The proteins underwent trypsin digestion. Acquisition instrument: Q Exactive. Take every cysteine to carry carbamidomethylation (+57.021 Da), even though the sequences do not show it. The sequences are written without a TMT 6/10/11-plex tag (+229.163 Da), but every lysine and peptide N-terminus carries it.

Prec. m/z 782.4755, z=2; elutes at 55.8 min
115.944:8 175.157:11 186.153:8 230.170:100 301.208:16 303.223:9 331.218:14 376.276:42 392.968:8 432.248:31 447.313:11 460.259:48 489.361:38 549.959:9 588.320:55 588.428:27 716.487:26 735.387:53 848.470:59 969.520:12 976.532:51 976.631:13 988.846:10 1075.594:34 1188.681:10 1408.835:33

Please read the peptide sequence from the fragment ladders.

Converting the precursor at m/z 782.4755 (2+) to neutral mass gives 1562.936 Da.

y series, read from the C-terminus, starting from water plus a proton (19.018):
y1 376.276: +357.258 = K(+229.16)
y2 489.361: +113.085 = L/I
y3 588.428: +99.067 = V
y4 716.487: +128.059 = Q
y6 976.631: +260.144 = tentatively F + L/I, order unknown
Last y ion to whole peptide (MH+): 587.31 = residues not identified by this step

Stepping through the b ions from the N-terminus, beginning from a proton (1.007):
b1 331.218: +330.211 = T with the terminal +229.16
b2 460.259: +129.041 = E
b3 588.320: +128.061 = Q
b4 735.387: +147.067 = F
b5 848.470: +113.083 = L/I
b6 976.532: +128.062 = Q
b7 1075.594: +99.062 = V
b8 1188.681: +113.087 = L/I
Last b -> MH+ - H2O (whole peptide): 357.25 = K(+229.16)

Peptide match TEQFIQVIK; calc. mass 1562.944 Da. Telling L from I takes more than these masses.

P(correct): 0.99
Matched peaks: 376.28 y1, 489.36 y2, 588.43 y3, 716.49 y4, 976.63 y6, 331.22 b1, 460.26 b2, 588.32 b3, 735.39 b4, 848.47 b5, 976.53 b6, 1075.59 b7, 1188.68 b8, 303.22 a1, 230.17 tag ion